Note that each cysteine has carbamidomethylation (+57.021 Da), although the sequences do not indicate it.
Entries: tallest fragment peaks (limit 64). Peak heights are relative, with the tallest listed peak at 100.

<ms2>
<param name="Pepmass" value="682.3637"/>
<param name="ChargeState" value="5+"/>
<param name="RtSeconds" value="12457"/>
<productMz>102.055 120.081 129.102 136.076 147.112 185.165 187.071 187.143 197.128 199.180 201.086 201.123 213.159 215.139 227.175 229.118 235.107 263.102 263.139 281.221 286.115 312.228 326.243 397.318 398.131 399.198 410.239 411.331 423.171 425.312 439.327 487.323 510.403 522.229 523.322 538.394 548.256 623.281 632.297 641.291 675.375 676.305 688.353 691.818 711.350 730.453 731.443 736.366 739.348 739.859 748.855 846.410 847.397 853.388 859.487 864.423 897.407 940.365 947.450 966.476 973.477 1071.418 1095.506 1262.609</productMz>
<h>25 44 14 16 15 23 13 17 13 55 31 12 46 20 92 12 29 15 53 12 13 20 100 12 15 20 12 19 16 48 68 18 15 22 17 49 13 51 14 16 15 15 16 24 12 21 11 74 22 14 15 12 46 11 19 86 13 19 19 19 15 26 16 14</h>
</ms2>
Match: LLVLVPPSKPECGIEGETIIGNNIQLTCQSK (0.90)
Calculated monoisotopic mass: 3406.7840 Da
Error: -0.6 ppm
Source protein: Cell surface A33 antigen (GPA33, Q99795)
Taxon: Homo sapiens
Residues whose order the peaks leave open: P6-I19, G21-I24, C28-S30
Peak identities: y1+ (147.112); y4+ (522.229); y5+ (623.281); y6+ (736.366); y7+ (864.423); y11+ (1262.609); y12++ (688.353); b2+ (227.175); b3+ (326.243); b4+ (439.327); b5+ (538.394); y1-H2O+ (129.102); y7-H2O+ (846.410); y7-NH3+ (847.397); a2+ (199.180); a4+ (411.331); a5+ (510.403); int. LV-CO (185.165); int. EG (187.071); int. TI-CO (187.143); int. VP (197.128); int. LV (213.159); int. TI (215.139); int. GNN (286.115); int. VLV (312.228); int. IGNN (399.198); int. PPSK (410.239); int. LVLV (425.312); imm(E) (102.055)

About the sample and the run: The specimen is from Homo sapiens. Sample conditions: material: colorectal tissue, microdissected cells (FFPE); clinical group: normal mucosa. Proteins were proteolysed with trypsin. Tandem mass spectra were obtained by HCD.